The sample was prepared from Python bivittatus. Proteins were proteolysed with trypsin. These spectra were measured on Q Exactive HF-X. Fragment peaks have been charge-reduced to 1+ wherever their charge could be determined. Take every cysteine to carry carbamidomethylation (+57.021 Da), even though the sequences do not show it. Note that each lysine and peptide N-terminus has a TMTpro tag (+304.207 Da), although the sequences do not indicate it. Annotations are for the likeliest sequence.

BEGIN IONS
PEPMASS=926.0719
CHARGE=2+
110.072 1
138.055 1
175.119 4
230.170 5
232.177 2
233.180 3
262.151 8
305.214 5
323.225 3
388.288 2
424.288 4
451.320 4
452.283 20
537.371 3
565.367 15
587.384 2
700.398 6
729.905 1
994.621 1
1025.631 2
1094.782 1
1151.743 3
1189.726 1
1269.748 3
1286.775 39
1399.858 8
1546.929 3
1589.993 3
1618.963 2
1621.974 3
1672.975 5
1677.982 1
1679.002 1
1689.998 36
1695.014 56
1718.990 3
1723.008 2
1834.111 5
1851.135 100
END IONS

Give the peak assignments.
175.12 = y1+ | 262.15 = y2+ | 700.40 = y6+ | 1189.73 = y8+ | 1286.78 = y9+ | 1399.86 = y10+ | 452.28 = b1+ | 565.37 = b2+ | 1151.74 = b5+ | 1589.99 = b9+ | 1269.75 = y9-NH3+ | 424.29 = a1+ | 537.37 = a2+ | 1851.14 = precursor+ | 587.38 = internal PGK | 305.21 = whole tag

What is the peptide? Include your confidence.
{"FIPGKPVLESR": "99%"}

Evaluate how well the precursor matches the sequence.
Calc. m/z 926.0710, error +0.9 ppm.

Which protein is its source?
NFU1 iron-sulfur cluster scaffold homolog, mitochondrial (NFU1, A0A9F3QU81), residues 21 to 31.

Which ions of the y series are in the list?
y1, y2, y6, y8, y9 and y10.

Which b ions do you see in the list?
b1, b2, b5 and b9.